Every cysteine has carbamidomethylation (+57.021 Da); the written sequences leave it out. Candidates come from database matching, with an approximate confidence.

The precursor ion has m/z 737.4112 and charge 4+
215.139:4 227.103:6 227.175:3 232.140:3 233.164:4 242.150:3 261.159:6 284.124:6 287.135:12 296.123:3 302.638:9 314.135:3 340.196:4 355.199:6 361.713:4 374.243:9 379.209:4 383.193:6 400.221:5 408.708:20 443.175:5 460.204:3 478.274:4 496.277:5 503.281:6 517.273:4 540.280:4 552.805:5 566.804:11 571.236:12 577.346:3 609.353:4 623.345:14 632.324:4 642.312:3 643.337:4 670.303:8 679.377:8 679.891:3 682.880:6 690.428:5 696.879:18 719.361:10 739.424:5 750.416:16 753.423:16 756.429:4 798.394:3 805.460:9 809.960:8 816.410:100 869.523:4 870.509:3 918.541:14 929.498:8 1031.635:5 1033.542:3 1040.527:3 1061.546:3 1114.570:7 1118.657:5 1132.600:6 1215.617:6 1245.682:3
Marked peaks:
m/z 374.243: y3
m/z 503.281: y4
m/z 632.324: y5
m/z 719.361: y6
m/z 816.410: y7
m/z 408.708: y7(2+)
m/z 929.498: y8
m/z 1114.570: y10
m/z 1215.617: y11
m/z 540.280: b6
m/z 750.416: b8
m/z 1033.542: b11
m/z 517.273: b11(2+)
m/z 1132.600: b12
m/z 566.804: b12(2+)
m/z 1245.682: b13
m/z 623.345: b13(2+)
m/z 696.879: b14(2+)
m/z 753.423: b15(2+)
m/z 809.960: b16(2+)
m/z 798.394: y7-H2O
m/z 1040.527: y9-NH3
m/z 215.139: int(LT)
m/z 227.103: int(EP)
m/z 227.175: int(LL)
m/z 233.164: int(LF-CO)
m/z 242.150: int(QI)
m/z 261.159: int(LF)
m/z 284.124: int(PEG)
m/z 287.135: int(TGQ)
m/z 296.123: int(PSE-H2O)
m/z 314.135: int(PSE)
m/z 340.196: int(PGGK)
m/z 355.199: int(KEP)
m/z 383.193: int(PEGV)
m/z 400.221: int(LTGQ)
m/z 443.175: int(PSEE)
m/z 496.277: int(PEGVL)
m/z 571.236: int(PSEEQ)
m/z 670.303: int(PSEEQV)
Proposed peptide: APGGKEPLPEGVLFLLLTGQIPSEEQVK (99%)
Calculated mass: 2945.6114 Da | Measured neutral mass: 2945.616 Da

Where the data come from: Organism(s): Echinococcus multilocularis. Recorded for this sample: material: metacestode vesicle tissue; method: nanoLC C18, Q Exactive, data-dependent label-free. Enzyme: trypsin. These are HCD spectra.